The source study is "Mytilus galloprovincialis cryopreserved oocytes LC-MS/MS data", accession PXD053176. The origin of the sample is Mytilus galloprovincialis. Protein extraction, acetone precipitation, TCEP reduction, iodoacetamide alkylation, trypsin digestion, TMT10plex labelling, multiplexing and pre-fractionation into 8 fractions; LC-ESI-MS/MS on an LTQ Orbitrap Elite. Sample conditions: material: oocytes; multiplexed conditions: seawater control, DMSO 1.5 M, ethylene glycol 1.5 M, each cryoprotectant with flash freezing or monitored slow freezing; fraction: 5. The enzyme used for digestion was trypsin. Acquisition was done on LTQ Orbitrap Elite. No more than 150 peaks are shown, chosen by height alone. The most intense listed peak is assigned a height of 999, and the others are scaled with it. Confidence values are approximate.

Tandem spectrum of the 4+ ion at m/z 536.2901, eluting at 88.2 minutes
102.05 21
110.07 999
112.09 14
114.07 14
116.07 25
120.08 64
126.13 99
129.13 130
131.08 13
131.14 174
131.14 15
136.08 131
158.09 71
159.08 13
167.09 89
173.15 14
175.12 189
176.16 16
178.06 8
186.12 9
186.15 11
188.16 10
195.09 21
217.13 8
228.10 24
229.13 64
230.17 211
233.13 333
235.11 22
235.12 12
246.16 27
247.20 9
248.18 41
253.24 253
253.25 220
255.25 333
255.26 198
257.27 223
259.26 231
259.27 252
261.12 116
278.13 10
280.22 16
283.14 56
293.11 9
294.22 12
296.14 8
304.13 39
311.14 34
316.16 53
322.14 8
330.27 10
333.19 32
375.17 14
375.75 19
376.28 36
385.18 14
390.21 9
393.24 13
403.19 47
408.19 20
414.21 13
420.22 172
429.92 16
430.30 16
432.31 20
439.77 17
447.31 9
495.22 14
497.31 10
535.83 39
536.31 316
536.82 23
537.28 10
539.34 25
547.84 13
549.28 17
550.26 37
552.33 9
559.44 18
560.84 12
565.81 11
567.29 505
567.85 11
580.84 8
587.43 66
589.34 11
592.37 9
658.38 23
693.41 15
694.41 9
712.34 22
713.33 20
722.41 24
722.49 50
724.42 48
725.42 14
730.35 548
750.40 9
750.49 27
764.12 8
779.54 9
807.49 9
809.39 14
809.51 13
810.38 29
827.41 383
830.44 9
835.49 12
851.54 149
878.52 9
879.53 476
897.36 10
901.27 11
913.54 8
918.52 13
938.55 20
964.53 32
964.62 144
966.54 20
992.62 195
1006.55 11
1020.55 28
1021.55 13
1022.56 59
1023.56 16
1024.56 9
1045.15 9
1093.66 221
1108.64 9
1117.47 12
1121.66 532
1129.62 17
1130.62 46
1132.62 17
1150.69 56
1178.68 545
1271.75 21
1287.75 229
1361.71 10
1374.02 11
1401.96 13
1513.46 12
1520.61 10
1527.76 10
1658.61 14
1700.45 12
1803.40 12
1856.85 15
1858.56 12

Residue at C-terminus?
Arginine, symbol R.

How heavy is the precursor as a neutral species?
2141.131 Da, found by subtracting 1.00728 from the m/z and multiplying the difference by 4.

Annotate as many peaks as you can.
y(1) +R (175.12) | y(2) +A (246.16) | y(3) +S (333.19) | y(4) +S (420.22) | y(5) +F (567.29) | y(6) +Y (730.35) | y(7) +P (827.41) | y(7)(2+) (414.21) | b(1) +[+229.1629]-K[+229.1629] (587.43) | b(1)(2+) (294.22) | b(2) +Y (750.49) | b(2)(2+) (375.75) | b(3) +E (879.53) | b(4) +L (992.62) | b(5) +E (1121.66) | b(6) +G (1178.68) | b(7)(2+) +H (658.38) | y(1)-NH3 (158.09) | y(2)-NH3 (229.13) | y(3)-NH3 (316.16) | y(4)-NH3 (403.19) | y(5)-H2O (549.28) | y(5)-NH3 (550.26) | y(6)-H2O (712.34) | y(7)-H2O (809.39) | y(7)-NH3 (810.38) | b(5)-H2O(2+) (552.33) | b(6)-H2O(2+) (580.84) | a(1) (559.44) | a(2) (722.49) | a(3) (851.54) | a(4) (964.62) | a(5) (1093.66) | a(6) (1150.69) | internal SA-CO (131.08) | internal SA (159.08) | internal GH-CO (167.09) | internal GH (195.09) | internal PY-CO (233.13) | internal FS (235.11) | internal HP (235.12) | internal PY (261.12) | internal YF-CO (283.14) | internal YE (293.11) | internal FSS-H2O (304.13) | internal YF (311.14) | internal FSS (322.14) | internal PYF (408.19) | internal PYFS (495.22) | imm. E (102.05) | imm. H (110.07) | imm. R-NH3 (112.09) | imm. F (120.08) | imm. Y (136.08) | tag ion (230.17) | tag reporter (126.13) | tag reporter (129.13) | tag reporter (131.14) | tag reporter (131.14)

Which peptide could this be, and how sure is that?
[+229.1629]-K[+229.1629]YELEGHPYFSSAR, probability 99%

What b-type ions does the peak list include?
b1, b2, b3, b4, b5, b6 and b7.